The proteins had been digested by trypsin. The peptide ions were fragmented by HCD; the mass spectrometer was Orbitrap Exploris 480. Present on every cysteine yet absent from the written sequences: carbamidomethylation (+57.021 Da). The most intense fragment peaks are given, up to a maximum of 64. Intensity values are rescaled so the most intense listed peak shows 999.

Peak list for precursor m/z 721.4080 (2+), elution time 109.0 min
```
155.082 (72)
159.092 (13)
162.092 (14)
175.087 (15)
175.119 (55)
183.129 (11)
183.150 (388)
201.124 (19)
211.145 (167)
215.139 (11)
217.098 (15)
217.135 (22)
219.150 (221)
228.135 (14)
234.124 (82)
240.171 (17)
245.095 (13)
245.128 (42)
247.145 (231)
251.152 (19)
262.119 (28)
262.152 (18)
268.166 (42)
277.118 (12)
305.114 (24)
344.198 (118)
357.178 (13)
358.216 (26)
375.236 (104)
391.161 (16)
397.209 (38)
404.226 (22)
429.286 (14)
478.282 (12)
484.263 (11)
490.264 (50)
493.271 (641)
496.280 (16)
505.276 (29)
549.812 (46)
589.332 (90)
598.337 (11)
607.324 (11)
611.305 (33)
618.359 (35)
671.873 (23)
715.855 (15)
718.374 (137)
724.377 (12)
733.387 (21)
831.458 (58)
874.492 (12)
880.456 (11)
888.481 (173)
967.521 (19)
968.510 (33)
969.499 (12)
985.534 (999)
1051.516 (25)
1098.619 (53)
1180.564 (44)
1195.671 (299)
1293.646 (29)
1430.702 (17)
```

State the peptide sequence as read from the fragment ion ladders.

The precursor at m/z 721.4080, charge 2+, has a neutral mass of 1440.801 Da.

y-ion series, C-terminus onward, starting at 19.018 (water plus a proton):
y1 175.119: +156.101 = R
y2 262.152: +87.033 = S
y3 375.236: +113.084 = L/I
y4 490.264: +115.028 = D
y5 589.332: +99.068 = V
y6 718.374: +129.042 = E
y7 831.458: +113.084 = L/I
y8 888.481: +57.023 = G
y9 985.534: +97.053 = P
y10 1098.619: +113.085 = L/I
y11 1195.671: +97.052 = P
From the end of the y ladder to the whole peptide (MH+): 246.14 = a gap that may be F + V (this step gives no order)

b series, read from the N-terminus, beginning at a proton (1.007):
b2 247.145: +246.138 = a gap that may be F + V (this step gives no order)
b3 344.198: +97.053 = P

Combined: [246.138 Da]PLPGLEVDLSR. These steps give only the mass of each gap. L is written for L/I.

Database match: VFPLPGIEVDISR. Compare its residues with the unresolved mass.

- VF: calculated 246.137, observed 246.138
Total: 1440.798 Da calculated, 1440.801 Da from the precursor.

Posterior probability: 99%
Fragment annotation: 155.082 [internal PG], 175.119 [y1], 183.150 [internal PL-CO], 201.124 [internal IS], 211.145 [internal PL], 219.150 [a2], 245.128 [y2-NH3], 247.145 [b2], 262.152 [y2], 268.166 [internal LPG], 344.198 [b3], 358.216 [internal FPL], 375.236 [y3], 397.209 [internal PGIE], 484.263 [y9-H2O(2+)], 490.264 [y4], 493.271 [y9(2+)], 496.280 [internal PGIEV], 549.812 [y10(2+)], 589.332 [y5], 598.337 [y11(2+)], 611.305 [internal PGIEVD], 671.873 [y12(2+)], 718.374 [y6], 831.458 [y7], 888.481 [y8], 967.521 [y9-H2O], 968.510 [y9-NH3], 985.534 [y9], 1098.619 [y10], 1195.671 [y11]
Likely interfering peptide: NFELNIHLEGNFDLTGATR [z=3] - 262.119 [b2], 391.161 [b3], 404.226 [y4], 505.276 [y5], 618.359 [y6], 733.387 [y7], 880.456 [y8], 1051.516 [y10], 1180.564 [y11], 1293.646 [y12], 1430.702 [y13]